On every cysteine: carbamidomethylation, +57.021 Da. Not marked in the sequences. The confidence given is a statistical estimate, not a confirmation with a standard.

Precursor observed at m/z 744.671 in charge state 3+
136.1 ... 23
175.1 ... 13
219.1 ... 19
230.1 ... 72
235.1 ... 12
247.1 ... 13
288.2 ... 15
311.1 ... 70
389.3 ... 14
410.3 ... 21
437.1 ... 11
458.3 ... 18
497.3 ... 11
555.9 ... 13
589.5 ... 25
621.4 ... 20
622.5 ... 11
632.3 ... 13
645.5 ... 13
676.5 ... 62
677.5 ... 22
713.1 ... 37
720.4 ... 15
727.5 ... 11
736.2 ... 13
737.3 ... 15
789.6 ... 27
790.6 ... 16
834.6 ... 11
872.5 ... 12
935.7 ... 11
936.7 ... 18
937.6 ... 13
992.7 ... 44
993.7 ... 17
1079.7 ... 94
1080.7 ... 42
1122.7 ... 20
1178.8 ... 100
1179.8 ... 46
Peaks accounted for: 175.1: y1, 219.1: b2, 288.2: y2, 389.3: y3, 437.1: b4, 555.9: b11^2+, 589.5: y5, 645.5: y12-H2O^2+, 676.5: y6, 677.5: y6 13C, 737.3: b7, 789.6: y7, 790.6: y7 13C, 936.7: y8, 937.6: y8 13C, 1122.7: y10
Possible identities:
1. MSAM(+15.99)DNASTNAGEM(+15.99)ISSLTLR, weak, 55%
2. M(+15.99)SAMDNASTNAGEM(+15.99)ISSLTLR, weak, 45%
Protein's organism: Toxoplasma gondii | Measured neutral mass: 2230.991 Da

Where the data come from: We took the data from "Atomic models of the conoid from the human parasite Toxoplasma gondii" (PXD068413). Species sampled: Toxoplasma gondii. The proteins were cleaved with trypsin. MS/MS acquired on Orbitrap Eclipse. Fragments were measured at unit resolution, so match them within 0.5 m/z.